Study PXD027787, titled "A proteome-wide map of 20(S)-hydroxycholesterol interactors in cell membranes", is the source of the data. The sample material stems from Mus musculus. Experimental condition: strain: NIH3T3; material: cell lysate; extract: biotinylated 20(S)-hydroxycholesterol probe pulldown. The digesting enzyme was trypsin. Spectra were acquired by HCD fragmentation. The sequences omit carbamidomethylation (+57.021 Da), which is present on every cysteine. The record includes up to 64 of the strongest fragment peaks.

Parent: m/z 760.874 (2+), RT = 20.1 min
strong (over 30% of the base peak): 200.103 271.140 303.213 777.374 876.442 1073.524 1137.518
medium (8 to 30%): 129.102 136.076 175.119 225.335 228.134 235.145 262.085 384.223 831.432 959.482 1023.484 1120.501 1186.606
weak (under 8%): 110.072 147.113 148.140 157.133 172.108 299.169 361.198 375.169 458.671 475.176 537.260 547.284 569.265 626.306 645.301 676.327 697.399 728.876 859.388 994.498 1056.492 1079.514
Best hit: [Carbamyl]-GVAINM[Oxidation]VTEEDKR
Confidence in the match: strong
Alternative assignments: none found
Modified residues: carbamylation on the N-terminus and oxidation on M6
Calculated mass: 1519.7301 Da
Matched intensity: 81%
Bond coverage: 10 of 12
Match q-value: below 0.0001
Observed mass: 1519.733 Da
Residues whose order the peaks leave open: G1-V2, E10-D11
Ions assigned: 172.11 -> a2; 175.12 -> y1; 200.10 -> b2; 228.13 -> int IN; 262.09 -> int NM[Oxidation]; 271.14 -> b3; 299.17 -> int AIN; 303.21 -> y2; 375.17 -> int INM[Oxidation]; 384.22 -> b4; 547.28 -> y4; 569.27 -> y9^2; 645.30 -> b6; 676.33 -> y5; 728.88 -> prec-CH4SO^2; 777.37 -> y6; 876.44 -> y7; 959.48 -> y8-CH4SO; 1023.48 -> y8; 1073.52 -> y9-CH4SO; 1120.50 -> y9-NH3; 1137.52 -> y9; 1186.61 -> y10-CH4SO